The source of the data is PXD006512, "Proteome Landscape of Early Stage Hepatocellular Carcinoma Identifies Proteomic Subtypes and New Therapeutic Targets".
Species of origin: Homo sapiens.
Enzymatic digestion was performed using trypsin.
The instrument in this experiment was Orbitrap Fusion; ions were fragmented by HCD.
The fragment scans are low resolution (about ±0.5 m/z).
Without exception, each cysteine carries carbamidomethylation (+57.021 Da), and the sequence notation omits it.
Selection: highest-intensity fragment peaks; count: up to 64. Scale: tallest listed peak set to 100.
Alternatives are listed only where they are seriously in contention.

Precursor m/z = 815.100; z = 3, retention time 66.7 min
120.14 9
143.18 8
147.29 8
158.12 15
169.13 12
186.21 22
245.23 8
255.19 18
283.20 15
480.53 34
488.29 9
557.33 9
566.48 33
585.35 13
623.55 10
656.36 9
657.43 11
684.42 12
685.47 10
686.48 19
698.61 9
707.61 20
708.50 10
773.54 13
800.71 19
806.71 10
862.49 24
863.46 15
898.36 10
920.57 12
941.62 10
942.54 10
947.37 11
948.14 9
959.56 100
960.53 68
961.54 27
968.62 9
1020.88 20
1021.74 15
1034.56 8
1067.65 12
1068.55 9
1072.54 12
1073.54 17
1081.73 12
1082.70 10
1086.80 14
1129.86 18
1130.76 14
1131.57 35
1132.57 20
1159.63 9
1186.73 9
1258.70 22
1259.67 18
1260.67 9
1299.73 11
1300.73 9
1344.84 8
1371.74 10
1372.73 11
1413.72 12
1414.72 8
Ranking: {"NASMFVNRPALGILPPENFVEK": "98%"}
Molecular formula: C111H175N29O31S | Calculated mass: 2442.2730 Da | Bond coverage: 9 of 21 | Protein match: 4-aminobutyrate aminotransferase, mitochondrial (ABAT, P80404) | Protein positions: 121-142 | Organism: Homo sapiens | Peptide ends: one end was not made by the enzyme | Residues the ladder does not order: N1-A2, S3-M4, V6-R8, P9-G12, P16-E21
Marked peaks: 147.29 y1 | 862.49 y7 | 959.56 y8 | 480.53 y8²⁺ | 1072.54 y9 | 947.37 y17²⁺ | 1020.88 y18²⁺ | 1129.86 y20²⁺ | 186.21 b2 | 920.57 b8 | 1258.70 b12 | 1371.74 b13 | 686.48 b13²⁺ | 941.62 y8-H2O | 169.13 b2-NH3 | 255.19 b3-H2O | 158.12 a2 | 245.23 a3 | 120.14 Imm-F | 863.46 y7 iso1 | 960.53 y8 iso1 | 1259.67 b12 iso1 | 1372.73 b13 iso1